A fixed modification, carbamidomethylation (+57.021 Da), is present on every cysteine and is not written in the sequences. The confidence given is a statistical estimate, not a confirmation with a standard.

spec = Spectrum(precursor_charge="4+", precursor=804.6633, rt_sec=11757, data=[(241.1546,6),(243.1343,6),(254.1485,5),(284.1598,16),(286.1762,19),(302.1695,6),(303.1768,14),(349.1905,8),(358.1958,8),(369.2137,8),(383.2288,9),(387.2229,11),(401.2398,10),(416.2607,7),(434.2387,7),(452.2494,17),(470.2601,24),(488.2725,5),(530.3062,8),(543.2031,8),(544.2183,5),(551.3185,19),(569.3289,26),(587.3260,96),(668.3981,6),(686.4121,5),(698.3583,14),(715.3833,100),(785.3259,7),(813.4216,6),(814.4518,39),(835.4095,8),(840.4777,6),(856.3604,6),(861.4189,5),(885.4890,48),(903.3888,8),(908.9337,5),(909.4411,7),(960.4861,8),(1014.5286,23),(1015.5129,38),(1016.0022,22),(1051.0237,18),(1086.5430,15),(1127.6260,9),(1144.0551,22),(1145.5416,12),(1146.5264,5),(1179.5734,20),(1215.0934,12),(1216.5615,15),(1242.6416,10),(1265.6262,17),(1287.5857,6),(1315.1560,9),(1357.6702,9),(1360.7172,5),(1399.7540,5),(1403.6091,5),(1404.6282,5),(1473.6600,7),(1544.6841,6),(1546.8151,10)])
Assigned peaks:
y2 303.1768
y3 416.2607
y4 530.3062
y5 587.3260
y6 715.3833
y6^2 358.1958
y7 814.4518
y8 885.4890
y9 1014.5286
y10 1127.6260
y11 1242.6416
y12 1357.6702
y15^2 835.4095
y18^2 1015.5129
y19^2 1051.0237
y20^2 1086.5430
y21^2 1144.0551
y22^2 1179.5734
y23^2 1215.0934
y24^2 1265.6262
b3 286.1762
b4 387.2229
b5 488.2725
b7 686.4121
b15 1399.7540
b16 1546.8151
b26^2 1315.1560
y6-NH3 698.3583
b4-H2O 369.2137
b5-H2O 470.2601
b6-H2O 569.3289
b7-H2O 668.3981
b9-H2O 840.4777
internal LE 243.1343
internal VTT-H2O 284.1598
internal VTT 302.1695
internal VVTT 401.2398
internal PSQN(+0.98)D 543.2031
Rank 1: SVVTTVVTAADAAGRFPSQN(+0.98)DLEAVQGNIQR (strong, 90%) / SVVTTVVTAADAAGRFPSQ(+0.98)NDLEAVQGNIQR (very weak, 5%)
Positional isomers that this scan does not fully resolve.
Mods: deamidation on N20
Mass error: +0.7 ppm
Share of listed intensity explained: 77%
Bond coverage: 23 of 30
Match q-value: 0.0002
Residues the ladder does not order: S1-V3, G14-R15, P17-Q19, Q30-R31

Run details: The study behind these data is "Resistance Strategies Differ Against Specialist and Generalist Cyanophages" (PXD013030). Recorded for this sample: organism: Synechococcus; treatment: cyanophage infection. For digestion, trypsin was used. Instrument: Q Exactive; fragmentation: HCD.